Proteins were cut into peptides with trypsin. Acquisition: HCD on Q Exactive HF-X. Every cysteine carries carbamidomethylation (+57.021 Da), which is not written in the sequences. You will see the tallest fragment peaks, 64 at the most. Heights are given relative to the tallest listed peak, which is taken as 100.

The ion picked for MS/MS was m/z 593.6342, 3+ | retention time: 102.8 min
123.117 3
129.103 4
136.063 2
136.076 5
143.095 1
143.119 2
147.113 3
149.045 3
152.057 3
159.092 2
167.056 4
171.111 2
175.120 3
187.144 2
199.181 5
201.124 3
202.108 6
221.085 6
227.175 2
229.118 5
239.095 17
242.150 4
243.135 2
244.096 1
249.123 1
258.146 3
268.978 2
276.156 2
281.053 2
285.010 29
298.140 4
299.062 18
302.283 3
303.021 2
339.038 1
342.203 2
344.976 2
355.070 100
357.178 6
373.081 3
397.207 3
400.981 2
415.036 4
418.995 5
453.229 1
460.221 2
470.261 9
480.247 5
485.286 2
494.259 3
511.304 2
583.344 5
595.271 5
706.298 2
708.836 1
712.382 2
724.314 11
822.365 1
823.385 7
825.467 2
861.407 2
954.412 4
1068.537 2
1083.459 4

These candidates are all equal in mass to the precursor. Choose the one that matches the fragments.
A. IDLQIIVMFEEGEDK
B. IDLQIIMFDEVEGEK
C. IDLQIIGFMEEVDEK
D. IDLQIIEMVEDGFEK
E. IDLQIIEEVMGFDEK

Best fit: D
Matched b and y ions by option: 7 for A, 7 for B, 7 for C, 13 for D and 11 for E.

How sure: secure
What each peak is:
y1-18 129.103
y1 147.113
a2 201.124
b2 229.118
y2-18 258.146
y2 276.156
y5(2+) 298.140
b3 342.203
int. DLQ 357.178
b4-17 453.229
b4 470.261
y4 480.247
b5 583.344
y5 595.271
y6-18 706.298
y6 724.314
y7 823.385
b7 825.467
y9 1083.459